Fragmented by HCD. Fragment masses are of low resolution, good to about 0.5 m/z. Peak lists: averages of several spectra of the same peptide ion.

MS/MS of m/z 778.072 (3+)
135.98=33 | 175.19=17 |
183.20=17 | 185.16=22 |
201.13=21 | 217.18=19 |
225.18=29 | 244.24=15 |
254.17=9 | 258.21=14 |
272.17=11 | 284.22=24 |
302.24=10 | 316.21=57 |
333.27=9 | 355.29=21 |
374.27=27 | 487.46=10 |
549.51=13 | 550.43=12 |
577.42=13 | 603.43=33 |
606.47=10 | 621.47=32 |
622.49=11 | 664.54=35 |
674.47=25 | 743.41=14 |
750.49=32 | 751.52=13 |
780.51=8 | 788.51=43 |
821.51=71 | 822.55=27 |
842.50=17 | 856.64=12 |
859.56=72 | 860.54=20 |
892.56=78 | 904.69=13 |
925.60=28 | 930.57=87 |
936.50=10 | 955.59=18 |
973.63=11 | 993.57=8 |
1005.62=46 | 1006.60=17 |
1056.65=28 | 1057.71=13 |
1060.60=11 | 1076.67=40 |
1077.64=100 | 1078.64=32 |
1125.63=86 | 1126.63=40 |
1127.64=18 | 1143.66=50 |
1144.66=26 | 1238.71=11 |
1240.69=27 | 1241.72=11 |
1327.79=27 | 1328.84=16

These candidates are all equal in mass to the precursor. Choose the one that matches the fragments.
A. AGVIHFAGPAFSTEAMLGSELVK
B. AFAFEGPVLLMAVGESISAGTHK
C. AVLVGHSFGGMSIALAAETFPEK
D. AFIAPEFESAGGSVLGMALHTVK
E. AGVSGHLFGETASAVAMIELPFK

AVLVGHSFGGMSIALAAETFPEK (C). Count of matched b and y ions: 3 for A, 2 for B, 14 for C, 4 for D and 5 for E.

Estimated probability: 98%
Assignments:
y5	621.47
y6	750.49
y7	821.51
y8	892.56
y9	1005.62
y10	1076.67
b3	284.22
b6	577.42
b10	925.60
b11	1056.65
b12	1143.66
b14	1327.79
b18++	856.64
y2-H2O	258.21
y3-H2O	355.29
y5-H2O	603.43
b12-H2O	1125.63
b13-H2O	1238.71
b14++ or b7	664.54
y5 isotope	622.49
y6 isotope	751.52
y7 isotope	822.55
y9 isotope	1006.60
b11 isotope	1057.71
b12-H2O isotope	1126.63
b12 isotope	1144.66
b14 isotope	1328.84